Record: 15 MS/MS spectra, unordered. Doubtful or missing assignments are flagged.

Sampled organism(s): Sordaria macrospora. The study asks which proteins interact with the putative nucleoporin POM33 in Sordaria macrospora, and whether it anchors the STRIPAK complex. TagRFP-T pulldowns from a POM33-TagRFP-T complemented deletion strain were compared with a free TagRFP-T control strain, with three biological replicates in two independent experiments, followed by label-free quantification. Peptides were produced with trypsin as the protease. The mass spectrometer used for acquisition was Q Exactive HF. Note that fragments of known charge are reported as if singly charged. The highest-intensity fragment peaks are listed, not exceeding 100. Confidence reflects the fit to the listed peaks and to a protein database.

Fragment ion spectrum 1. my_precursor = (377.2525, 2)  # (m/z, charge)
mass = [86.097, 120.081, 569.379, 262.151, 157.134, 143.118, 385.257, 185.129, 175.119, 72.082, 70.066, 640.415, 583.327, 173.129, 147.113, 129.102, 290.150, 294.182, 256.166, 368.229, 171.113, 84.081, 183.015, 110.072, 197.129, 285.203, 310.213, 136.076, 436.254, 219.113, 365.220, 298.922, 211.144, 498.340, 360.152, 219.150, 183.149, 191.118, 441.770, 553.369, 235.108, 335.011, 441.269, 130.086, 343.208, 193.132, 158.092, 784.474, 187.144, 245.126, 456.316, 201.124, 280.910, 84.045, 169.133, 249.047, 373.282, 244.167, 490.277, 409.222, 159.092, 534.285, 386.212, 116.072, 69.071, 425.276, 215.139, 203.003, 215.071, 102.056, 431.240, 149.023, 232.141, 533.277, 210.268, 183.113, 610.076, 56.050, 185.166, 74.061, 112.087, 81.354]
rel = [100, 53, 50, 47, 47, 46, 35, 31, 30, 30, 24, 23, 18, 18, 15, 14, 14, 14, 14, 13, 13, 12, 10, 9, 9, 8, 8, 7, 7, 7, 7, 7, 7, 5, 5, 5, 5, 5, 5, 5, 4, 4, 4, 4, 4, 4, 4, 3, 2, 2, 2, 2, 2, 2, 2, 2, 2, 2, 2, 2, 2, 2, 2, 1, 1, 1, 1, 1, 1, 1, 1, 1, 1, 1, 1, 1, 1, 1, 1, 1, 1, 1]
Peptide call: LAAIPLR
Posterior probability: 0.98
Other contenders: n/a
Precursor neutral mass: 752.490 Da
Peak identities: 86.097 = imm(L/I), 569.379 = y(5), 157.134 = a(2), 385.257 = y(3), 185.129 = b(2), 175.119 = y(1), 70.066 = imm(P), 640.415 = y(6), 256.166 = b(3), 368.229 = y(3)-NH3, 211.144 = int IP, 498.340 = y(4), 183.149 = int IP-CO, 158.092 = y(1)-NH3, 112.087 = imm(R-NH3)

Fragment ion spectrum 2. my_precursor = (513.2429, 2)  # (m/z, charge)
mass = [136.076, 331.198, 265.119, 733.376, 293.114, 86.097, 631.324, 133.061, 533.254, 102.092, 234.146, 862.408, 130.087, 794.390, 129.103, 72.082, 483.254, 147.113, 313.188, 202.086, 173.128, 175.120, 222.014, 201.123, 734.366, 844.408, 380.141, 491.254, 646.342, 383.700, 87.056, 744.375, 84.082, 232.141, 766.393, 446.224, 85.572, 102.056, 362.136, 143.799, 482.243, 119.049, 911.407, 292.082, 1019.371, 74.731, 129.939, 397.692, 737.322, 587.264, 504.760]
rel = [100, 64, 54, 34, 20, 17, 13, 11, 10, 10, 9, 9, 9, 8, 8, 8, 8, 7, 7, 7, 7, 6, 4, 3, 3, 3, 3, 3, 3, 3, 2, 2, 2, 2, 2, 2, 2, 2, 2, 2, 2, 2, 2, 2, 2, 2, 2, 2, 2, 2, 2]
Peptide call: YESLSDPSK
Posterior probability: 0.99
Other contenders: n/a
Precursor neutral mass: 1024.471 Da
Peak identities: 136.076 = imm(Y), 331.198 = y(3), 265.119 = a(2), 733.376 = y(7), 293.114 = b(2), 86.097 = imm(L/I), 533.254 = y(5), 234.146 = y(2), 862.408 = y(8), 130.087 = y(1)-NH3, 129.103 = y(1)-H2O, 147.113 = y(1), 313.188 = y(3)-H2O, 173.128 = int SL-CO, 201.123 = int SL, 844.408 = y(8)-H2O, 380.141 = b(3), 646.342 = y(6), 84.082 = imm(K-NH3), 446.224 = y(4), 102.056 = imm(E), 362.136 = b(3)-H2O

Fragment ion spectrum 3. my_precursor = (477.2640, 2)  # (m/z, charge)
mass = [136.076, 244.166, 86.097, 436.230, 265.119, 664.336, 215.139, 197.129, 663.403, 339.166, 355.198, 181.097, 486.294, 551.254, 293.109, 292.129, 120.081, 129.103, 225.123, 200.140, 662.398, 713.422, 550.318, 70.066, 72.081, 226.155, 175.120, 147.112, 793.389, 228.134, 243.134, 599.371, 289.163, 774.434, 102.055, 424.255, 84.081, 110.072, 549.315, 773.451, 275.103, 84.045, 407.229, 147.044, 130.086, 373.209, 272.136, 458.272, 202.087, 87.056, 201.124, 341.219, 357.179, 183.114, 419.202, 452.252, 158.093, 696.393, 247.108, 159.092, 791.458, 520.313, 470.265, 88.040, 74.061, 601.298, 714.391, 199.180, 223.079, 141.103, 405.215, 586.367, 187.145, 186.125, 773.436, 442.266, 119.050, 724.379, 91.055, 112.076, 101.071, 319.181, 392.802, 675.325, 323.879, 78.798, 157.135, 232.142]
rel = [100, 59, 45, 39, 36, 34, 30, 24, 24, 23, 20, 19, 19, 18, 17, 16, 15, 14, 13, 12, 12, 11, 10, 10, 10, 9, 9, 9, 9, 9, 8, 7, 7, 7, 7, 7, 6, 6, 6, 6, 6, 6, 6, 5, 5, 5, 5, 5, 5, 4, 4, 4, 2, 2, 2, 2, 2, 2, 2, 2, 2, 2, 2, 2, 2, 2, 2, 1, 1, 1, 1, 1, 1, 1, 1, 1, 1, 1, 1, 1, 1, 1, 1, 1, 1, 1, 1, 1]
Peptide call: YQILFNR
Posterior probability: 0.99
Other contenders: n/a
Precursor neutral mass: 952.513 Da
Peak identities: 136.076 = imm(Y), 86.097 = imm(L/I), 436.230 = y(3), 292.129 = b(2), 120.081 = imm(F), 662.398 = y(5), 175.120 = y(1), 289.163 = y(2), 549.315 = y(4), 275.103 = b(2)-NH3, 84.045 = imm(Q-NH3), 272.136 = y(2)-NH3, 87.056 = imm(N), 419.202 = y(3)-NH3, 158.093 = y(1)-NH3, 405.215 = b(3), 773.436 = y(6)-NH3, 101.071 = imm(Q)

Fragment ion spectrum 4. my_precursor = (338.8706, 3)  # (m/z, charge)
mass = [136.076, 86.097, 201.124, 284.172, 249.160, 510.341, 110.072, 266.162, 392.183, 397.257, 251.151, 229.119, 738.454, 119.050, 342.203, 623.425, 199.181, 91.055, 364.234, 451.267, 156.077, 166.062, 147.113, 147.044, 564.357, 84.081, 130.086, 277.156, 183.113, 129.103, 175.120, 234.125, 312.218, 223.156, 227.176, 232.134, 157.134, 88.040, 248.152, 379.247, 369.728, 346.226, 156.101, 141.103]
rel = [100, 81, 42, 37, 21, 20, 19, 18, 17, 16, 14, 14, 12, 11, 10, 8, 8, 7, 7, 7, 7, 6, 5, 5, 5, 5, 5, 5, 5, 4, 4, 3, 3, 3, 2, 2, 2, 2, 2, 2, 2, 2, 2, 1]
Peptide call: YIDLLIHK
Posterior probability: 0.99
Other contenders: n/a
Precursor neutral mass: 1013.590 Da
Peak identities: 136.076 = imm(Y), 86.097 = imm(L/I), 201.124 = int ID-CO, 284.172 = y(2), 249.160 = a(2), 510.341 = y(4), 110.072 = imm(H), 266.162 = y(2)-H2O, 392.183 = b(3), 397.257 = y(3), 251.151 = int IH, 229.119 = int ID, 738.454 = y(6), 342.203 = int IDL, 623.425 = y(5), 199.181 = int LL-CO, 364.234 = int LIH, 147.113 = y(1), 84.081 = imm(K-NH3), 130.086 = y(1)-NH3, 277.156 = b(2), 129.103 = y(1)-H2O, 312.218 = y(5)++, 223.156 = int IH-CO, 227.176 = int LL, 88.040 = imm(D), 379.247 = y(3)-H2O, 369.728 = y(6)++

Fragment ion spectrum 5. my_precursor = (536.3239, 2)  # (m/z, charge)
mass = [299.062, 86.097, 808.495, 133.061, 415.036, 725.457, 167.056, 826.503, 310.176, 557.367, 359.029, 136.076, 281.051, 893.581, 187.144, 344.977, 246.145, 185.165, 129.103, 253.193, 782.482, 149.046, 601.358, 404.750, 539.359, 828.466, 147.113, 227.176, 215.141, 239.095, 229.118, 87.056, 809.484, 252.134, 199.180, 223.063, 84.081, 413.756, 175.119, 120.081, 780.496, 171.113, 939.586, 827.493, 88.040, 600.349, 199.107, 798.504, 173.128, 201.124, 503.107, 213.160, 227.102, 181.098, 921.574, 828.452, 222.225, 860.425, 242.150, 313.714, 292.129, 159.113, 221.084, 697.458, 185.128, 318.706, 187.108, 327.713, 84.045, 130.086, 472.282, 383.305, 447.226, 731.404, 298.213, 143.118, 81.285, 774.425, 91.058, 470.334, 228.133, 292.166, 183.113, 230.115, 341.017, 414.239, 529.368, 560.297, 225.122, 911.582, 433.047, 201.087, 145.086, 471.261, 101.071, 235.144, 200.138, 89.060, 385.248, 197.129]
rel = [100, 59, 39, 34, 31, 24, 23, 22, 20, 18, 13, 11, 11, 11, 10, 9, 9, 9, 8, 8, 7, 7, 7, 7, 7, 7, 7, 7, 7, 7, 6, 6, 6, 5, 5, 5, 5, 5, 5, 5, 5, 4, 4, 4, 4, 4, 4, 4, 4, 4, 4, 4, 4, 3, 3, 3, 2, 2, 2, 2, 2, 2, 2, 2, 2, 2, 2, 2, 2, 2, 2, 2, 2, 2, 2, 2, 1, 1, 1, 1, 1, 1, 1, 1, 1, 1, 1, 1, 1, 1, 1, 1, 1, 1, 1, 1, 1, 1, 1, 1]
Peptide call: unassigned
Precursor neutral mass: 1070.633 Da

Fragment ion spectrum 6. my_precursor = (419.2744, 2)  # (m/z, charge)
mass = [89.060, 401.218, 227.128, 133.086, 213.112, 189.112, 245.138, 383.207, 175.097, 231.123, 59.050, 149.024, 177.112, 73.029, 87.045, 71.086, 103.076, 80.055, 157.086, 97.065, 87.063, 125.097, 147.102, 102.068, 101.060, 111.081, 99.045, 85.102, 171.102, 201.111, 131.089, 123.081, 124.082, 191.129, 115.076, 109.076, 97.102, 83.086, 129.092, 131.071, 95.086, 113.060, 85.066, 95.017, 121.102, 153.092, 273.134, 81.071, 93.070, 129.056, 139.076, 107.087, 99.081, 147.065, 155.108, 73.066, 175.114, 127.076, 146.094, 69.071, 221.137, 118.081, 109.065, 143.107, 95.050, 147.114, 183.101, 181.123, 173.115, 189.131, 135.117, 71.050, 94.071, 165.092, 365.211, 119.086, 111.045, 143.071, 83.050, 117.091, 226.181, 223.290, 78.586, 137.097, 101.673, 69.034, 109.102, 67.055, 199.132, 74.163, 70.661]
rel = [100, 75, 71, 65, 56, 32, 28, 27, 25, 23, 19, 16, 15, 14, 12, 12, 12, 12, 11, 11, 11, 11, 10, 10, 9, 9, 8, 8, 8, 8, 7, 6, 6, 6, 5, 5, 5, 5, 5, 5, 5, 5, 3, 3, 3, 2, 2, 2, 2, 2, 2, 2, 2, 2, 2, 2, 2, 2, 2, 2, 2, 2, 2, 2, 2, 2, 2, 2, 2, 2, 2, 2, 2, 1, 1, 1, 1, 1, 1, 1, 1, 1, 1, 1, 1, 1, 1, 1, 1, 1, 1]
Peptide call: no peptide assigned
Precursor neutral mass: 836.534 Da

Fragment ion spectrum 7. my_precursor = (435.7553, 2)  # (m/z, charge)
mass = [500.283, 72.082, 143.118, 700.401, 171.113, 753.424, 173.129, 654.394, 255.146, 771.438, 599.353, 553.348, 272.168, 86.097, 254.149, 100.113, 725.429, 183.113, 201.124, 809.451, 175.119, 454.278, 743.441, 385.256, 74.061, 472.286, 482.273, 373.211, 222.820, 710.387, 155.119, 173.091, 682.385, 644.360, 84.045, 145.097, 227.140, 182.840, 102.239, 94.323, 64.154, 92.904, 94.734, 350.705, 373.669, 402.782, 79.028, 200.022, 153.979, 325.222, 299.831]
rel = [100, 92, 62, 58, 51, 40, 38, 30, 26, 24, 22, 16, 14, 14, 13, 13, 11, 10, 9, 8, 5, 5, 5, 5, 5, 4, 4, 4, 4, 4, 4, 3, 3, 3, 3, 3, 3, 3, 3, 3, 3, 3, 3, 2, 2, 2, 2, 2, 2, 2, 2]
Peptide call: unknown
Precursor neutral mass: 869.496 Da

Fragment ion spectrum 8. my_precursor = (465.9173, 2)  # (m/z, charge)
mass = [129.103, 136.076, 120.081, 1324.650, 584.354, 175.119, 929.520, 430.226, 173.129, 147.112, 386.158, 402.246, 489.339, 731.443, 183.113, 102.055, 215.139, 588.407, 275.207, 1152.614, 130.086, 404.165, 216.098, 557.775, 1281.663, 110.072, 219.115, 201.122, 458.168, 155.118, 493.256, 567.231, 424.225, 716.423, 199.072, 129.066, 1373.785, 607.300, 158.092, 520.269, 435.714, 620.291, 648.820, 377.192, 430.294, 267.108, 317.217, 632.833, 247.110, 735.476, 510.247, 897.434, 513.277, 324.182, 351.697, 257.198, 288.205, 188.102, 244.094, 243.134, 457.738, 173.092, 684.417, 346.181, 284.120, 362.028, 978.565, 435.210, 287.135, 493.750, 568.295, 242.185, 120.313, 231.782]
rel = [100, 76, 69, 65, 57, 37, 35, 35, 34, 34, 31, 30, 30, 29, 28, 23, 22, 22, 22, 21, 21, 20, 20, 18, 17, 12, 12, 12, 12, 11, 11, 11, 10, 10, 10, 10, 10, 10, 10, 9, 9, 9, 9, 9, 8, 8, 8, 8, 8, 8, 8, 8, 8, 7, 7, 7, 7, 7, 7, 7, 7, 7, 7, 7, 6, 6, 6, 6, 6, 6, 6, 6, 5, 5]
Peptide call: no confident match
Precursor neutral mass: 929.820 Da

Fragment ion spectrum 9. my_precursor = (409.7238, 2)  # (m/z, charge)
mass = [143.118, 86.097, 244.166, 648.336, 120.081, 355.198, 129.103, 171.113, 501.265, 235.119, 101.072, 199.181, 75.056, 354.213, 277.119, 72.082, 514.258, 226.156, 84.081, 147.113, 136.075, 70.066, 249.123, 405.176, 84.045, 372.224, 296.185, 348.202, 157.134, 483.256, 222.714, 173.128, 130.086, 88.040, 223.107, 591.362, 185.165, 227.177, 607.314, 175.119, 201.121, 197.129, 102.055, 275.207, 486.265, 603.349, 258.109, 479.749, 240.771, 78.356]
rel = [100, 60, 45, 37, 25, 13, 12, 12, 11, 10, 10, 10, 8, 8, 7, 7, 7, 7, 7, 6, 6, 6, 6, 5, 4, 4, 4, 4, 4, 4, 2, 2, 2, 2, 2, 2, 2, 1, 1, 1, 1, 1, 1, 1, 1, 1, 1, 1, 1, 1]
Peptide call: GIFEQPK
Posterior probability: 0.90
Other contenders: n/a
Precursor neutral mass: 817.433 Da
Peak identities: 143.118 = a(2), 86.097 = imm(L/I), 244.166 = y(2), 648.336 = y(5), 120.081 = imm(F), 355.198 = y(3)-NH3, 129.103 = y(1)-H2O, 171.113 = b(2), 501.265 = y(4), 101.072 = imm(Q), 354.213 = y(3)-H2O, 277.119 = int FE, 226.156 = y(2)-H2O, 84.081 = imm(K-NH3), 147.113 = y(1), 70.066 = imm(P), 249.123 = int FE-CO, 405.176 = int FEQ, 84.045 = imm(E-H2O), 372.224 = y(3), 483.256 = y(4)-H2O, 130.086 = y(1)-NH3, 102.055 = imm(E), 258.109 = int EQ

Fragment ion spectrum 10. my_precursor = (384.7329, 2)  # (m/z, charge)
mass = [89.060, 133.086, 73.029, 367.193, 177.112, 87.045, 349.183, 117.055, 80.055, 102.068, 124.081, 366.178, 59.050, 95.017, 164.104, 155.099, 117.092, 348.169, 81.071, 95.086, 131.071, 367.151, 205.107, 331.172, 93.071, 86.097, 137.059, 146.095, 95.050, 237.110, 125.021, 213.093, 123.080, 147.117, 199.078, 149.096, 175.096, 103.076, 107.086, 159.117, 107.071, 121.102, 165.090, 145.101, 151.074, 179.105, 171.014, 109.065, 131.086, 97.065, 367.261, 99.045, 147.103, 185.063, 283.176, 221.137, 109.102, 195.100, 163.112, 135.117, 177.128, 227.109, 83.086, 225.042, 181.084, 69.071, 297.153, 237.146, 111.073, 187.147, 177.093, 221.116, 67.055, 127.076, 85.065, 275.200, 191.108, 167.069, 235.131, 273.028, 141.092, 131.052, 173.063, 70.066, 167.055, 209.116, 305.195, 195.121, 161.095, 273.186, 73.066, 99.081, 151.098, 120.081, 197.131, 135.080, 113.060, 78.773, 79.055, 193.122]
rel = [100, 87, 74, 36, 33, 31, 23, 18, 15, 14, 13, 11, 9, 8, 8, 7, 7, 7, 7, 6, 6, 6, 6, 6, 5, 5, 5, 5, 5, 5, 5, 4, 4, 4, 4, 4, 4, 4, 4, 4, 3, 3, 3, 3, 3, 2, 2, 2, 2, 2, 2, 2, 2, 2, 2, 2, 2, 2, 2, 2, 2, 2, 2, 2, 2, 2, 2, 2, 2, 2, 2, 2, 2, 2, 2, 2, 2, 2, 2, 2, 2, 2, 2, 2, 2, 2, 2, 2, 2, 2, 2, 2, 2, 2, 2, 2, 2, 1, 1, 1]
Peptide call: unidentified
Precursor neutral mass: 767.451 Da

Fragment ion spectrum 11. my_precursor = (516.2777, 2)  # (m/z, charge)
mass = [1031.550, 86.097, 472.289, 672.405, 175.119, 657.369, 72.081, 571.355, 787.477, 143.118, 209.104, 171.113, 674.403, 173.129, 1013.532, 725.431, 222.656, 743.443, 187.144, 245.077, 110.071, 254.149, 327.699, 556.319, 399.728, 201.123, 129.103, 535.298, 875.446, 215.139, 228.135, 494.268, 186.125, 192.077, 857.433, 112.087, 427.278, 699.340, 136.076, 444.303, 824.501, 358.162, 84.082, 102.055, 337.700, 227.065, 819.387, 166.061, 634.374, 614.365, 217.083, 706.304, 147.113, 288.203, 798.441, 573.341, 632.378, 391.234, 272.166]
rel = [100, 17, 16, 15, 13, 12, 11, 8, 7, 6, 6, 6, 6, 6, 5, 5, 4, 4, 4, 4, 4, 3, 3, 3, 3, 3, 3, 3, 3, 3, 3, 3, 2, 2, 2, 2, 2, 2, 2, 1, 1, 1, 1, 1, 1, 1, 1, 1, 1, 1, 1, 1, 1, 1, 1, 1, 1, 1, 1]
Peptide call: VTEEELRR
Posterior probability: 0.45
Other contenders: n/a
Precursor neutral mass: 1030.541 Da
Peak identities: 1031.550 = precursor, 86.097 = imm(L/I), 175.119 = y(1), 72.081 = imm(V), 173.129 = a(2), 556.319 = y(4)-NH3, 201.123 = b(2), 857.433 = b(7), 112.087 = imm(R-NH3), 427.278 = y(3)-NH3, 444.303 = y(3), 102.055 = imm(E), 573.341 = y(4)

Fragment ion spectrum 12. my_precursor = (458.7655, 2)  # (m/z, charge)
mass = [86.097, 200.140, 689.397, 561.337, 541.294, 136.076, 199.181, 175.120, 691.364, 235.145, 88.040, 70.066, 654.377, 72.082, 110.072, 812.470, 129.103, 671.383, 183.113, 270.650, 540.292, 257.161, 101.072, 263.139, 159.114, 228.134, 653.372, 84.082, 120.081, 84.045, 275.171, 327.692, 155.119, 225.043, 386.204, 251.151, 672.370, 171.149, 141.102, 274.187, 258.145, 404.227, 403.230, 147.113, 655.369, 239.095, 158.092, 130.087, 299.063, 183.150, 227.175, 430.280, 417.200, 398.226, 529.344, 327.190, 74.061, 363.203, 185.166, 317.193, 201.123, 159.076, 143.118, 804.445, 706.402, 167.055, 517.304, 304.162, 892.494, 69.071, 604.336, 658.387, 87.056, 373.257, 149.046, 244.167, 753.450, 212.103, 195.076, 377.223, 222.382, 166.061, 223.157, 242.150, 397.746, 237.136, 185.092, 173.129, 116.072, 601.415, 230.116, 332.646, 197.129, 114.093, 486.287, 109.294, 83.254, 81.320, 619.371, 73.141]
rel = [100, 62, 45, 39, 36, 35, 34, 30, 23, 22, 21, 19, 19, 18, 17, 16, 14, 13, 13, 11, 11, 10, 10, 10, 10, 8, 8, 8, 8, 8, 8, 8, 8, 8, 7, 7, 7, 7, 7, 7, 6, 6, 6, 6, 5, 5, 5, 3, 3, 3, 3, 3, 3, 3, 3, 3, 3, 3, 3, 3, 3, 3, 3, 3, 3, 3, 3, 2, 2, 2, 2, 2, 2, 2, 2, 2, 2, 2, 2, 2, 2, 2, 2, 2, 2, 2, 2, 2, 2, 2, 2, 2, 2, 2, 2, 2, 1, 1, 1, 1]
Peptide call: no reliable match
Precursor neutral mass: 915.516 Da

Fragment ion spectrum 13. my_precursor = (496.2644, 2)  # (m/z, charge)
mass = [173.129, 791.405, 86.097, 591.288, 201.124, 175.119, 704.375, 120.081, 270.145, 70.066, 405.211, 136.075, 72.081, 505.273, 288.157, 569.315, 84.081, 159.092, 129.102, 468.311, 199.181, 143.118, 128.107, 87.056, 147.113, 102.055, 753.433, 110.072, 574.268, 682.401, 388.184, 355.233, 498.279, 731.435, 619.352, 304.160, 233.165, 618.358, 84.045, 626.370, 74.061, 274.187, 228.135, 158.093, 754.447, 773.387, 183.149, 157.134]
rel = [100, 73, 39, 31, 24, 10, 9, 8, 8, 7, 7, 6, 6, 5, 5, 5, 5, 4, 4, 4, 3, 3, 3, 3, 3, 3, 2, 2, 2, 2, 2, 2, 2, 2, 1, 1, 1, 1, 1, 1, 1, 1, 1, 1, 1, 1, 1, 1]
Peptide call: not identified
Precursor neutral mass: 990.514 Da

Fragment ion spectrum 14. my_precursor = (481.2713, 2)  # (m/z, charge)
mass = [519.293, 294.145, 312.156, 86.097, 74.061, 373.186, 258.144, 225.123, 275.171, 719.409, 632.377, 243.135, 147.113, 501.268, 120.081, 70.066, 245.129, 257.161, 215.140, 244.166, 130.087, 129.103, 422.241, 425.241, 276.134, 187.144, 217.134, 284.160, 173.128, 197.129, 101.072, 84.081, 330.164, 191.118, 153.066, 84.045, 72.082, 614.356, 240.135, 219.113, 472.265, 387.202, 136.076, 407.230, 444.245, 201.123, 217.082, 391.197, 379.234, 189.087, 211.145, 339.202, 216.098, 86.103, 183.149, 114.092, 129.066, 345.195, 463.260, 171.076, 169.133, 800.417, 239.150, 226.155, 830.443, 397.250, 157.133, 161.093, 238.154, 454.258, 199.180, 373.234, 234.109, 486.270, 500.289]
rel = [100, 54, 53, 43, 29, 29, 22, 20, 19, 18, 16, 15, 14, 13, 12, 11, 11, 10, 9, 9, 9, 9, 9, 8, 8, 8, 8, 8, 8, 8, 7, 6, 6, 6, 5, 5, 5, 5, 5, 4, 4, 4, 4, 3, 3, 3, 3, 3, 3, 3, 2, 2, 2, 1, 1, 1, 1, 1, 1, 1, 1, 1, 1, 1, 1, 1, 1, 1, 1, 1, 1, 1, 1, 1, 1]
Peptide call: unknown
Precursor neutral mass: 960.528 Da

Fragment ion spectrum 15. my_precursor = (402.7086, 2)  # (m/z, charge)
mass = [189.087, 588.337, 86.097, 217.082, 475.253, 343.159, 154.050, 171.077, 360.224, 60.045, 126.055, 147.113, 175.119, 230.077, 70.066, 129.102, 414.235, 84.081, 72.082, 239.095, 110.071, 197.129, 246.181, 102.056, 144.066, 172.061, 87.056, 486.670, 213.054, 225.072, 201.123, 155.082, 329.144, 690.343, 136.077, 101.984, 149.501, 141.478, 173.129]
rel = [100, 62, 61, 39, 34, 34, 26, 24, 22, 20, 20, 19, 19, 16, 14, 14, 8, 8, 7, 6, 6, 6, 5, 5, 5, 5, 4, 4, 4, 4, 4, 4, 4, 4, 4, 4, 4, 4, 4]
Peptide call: SEIDNVK
Posterior probability: 0.85
Other contenders: n/a
Precursor neutral mass: 803.403 Da
Peak identities: 189.087 = a(2), 588.337 = y(5), 86.097 = imm(L/I), 217.082 = b(2), 475.253 = y(4), 343.159 = int IDN, 360.224 = y(3), 60.045 = a(1), 147.113 = y(1), 230.077 = int DN, 129.102 = y(1)-H2O, 84.081 = imm(K-NH3), 72.082 = imm(V), 246.181 = y(2), 102.056 = imm(E), 87.056 = imm(N), 329.144 = int DNV